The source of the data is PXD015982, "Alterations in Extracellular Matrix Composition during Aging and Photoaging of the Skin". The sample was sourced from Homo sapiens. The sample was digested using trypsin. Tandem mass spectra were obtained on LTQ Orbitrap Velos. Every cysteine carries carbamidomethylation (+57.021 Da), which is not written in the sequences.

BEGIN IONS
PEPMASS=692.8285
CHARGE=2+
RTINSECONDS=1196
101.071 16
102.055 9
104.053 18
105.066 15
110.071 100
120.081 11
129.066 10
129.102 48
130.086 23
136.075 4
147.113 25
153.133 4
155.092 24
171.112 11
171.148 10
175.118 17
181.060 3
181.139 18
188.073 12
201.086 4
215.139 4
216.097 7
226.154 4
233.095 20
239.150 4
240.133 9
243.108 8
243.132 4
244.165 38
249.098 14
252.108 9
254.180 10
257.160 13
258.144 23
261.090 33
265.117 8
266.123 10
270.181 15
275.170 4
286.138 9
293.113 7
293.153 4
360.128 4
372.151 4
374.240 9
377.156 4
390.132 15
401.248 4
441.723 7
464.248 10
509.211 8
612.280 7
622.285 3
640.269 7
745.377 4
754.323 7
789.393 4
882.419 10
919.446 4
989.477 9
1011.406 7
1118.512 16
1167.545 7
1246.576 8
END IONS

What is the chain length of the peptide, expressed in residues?
The peptide is 11 residues long.

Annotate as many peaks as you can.
147.113 y1 +K, 275.170 y2 +Q, 374.240 y3 +V, 745.377 y6 +NQE, 441.723 y7²⁺ +H, 261.090 b2 +ME, 390.132 b3 +E, 640.269 b5 +LH, 754.323 b6 +N, 1011.406 b8 +QE, 129.102 y1-H2O, 130.086 y1-NH3, 257.160 y2-H2O, 258.144 y2-NH3, 233.095 a2, 612.280 a5, 372.151 int NQE, 509.211 int HNQE, 101.071 imm Q, 102.055 imm E, 104.053 imm M, 110.071 imm H

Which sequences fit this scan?
MEELHNQEVQK (prob. 0.99)

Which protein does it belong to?
Non-POU domain-containing octamer-binding protein (NONO, Q15233), residues 326 to 336.

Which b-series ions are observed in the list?
b2, b3, b5, b6 and b8.